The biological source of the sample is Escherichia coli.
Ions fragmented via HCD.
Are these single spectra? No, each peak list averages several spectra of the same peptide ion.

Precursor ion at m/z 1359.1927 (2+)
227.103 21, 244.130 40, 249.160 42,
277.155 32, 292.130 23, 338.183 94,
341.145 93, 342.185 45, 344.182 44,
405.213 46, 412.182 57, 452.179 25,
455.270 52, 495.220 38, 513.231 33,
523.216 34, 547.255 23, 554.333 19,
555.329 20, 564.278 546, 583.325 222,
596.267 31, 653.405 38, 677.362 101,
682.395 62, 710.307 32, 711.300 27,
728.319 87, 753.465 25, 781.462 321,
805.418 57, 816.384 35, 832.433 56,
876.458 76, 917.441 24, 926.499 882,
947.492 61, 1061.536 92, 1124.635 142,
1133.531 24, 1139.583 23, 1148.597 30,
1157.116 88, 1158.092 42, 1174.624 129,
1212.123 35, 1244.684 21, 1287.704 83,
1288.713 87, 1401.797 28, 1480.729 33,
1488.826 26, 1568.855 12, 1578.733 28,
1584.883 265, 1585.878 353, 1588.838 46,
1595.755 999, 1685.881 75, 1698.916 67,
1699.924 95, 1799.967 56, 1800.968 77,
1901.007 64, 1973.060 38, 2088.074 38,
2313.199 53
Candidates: {"LYQPQDATTN(deam)PSLILNAAQIPEYR": "very strong, 98%"}
Modified residues: deamidation on N10; Chemical formula: C121H189N31O40; Explained intensity: 44%; Order not fixed by the main ion series: L1-Y2, P4-Q5, P11-L13, P21-E22, Y23-R24
Identified fragments:
a2: 249.16
b2: 277.16
y2: 338.18
int. PQD: 341.15
b3: 405.21
int. PQDA: 412.18
int. PQDAT: 513.23
y4-NH3: 547.26
y4: 564.28
y5: 677.36
b6-NH3: 728.32
y6: 805.42
b7: 816.38
y7: 876.46
b8: 917.44
y8: 947.49
y9: 1061.54
b10: 1133.53
y21-NH3++: 1148.60
y21++: 1157.12
y10: 1174.62
y22-H2O++: 1212.12
y11: 1287.70
y11 iso1: 1288.71
y14: 1584.88
y14 iso1: 1585.88
y15: 1699.92
y16: 1800.97
y18: 1973.06
y19: 2088.07
y21: 2313.20